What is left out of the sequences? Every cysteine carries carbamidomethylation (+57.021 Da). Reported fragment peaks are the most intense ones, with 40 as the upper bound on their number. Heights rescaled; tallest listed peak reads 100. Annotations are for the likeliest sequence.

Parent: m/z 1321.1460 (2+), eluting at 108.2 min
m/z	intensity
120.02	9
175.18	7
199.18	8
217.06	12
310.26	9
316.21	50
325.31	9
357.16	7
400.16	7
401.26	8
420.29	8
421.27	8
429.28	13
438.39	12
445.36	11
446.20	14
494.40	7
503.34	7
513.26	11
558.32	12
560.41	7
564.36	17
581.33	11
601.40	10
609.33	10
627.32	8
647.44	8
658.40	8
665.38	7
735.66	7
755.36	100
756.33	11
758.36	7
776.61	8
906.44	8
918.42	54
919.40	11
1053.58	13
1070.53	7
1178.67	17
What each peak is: 310.26 is y2 +YK | 438.39 is y3 +Q | 601.40 is y4 +Y | 658.40 is y5 +G | 755.36 is y6 +P | 918.42 is y7 +Y | 1178.67 is y9 +FI | 316.21 is b3 +SDL | 429.28 is b4 +I | 558.32 is b5 +E | 420.29 is y3-H2O | 175.18 is a2 | 401.26 is a4 | 627.32 is a6 | 120.02 is F immonium | 756.33 is y6 iso1 | 919.40 is y7 iso1
Leading candidate: SDLIEPFFGDTQIFIYPGYQYK
Certainty: 0.90
Modified residues: none
Precursor error: -0.5 ppm
Cleavages seen: 10 of 21
Measured neutral mass: 2640.277 Da
Stretches of unproven order: S1-L3, P6-I13, F14-I15, Y21-K22

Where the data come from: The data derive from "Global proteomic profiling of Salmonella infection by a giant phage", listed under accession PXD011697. The biological material was derived from Salmonella phage SPN3US. Sample conditions: material: cells; medium: M9CA medium with glucose. The digest was prepared with trypsin. Acquisition was done on Orbitrap Fusion Lumos. Low-resolution MS/MS; allow 0.5 m/z on fragment masses.